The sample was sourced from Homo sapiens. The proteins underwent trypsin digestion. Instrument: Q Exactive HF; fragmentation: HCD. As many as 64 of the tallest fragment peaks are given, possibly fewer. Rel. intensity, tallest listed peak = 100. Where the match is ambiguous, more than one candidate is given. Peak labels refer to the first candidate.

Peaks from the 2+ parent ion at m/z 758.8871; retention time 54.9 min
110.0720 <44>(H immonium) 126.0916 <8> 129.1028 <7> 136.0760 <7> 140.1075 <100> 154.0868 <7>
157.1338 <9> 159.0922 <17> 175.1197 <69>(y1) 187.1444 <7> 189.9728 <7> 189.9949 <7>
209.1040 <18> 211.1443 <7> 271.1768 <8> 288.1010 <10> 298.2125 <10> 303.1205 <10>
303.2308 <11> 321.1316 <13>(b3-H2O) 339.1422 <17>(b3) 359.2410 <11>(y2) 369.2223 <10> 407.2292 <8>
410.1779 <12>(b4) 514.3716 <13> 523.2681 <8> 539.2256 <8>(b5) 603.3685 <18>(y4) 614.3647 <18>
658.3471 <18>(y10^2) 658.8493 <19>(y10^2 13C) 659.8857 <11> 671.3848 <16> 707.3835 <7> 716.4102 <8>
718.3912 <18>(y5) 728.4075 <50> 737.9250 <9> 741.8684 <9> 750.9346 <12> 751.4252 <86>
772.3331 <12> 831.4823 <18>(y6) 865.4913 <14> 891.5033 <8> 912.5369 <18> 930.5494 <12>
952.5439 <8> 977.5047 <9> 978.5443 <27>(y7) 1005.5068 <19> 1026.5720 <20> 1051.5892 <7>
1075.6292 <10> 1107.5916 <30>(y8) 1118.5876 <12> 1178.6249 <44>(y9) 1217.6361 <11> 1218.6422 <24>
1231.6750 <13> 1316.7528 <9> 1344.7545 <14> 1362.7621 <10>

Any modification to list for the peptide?
Yes, specifically propionylation on K11.

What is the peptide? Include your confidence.
NSHAEFLDIMK[Propionyl]R [probable]

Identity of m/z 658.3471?
Assignment for m/z 658.3471: y10^2, i.e. the last 10 residues (HAEFLDIMKR), charge 2+.

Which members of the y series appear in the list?
y1, y2, y4, y5, y6, y7, y8, y9 and y10.

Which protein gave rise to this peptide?
Deoxyribonuclease TATDN1 (TATDN1, Q6P1N9), residues 152 to 163.

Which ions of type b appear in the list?
b3, b4 and b5.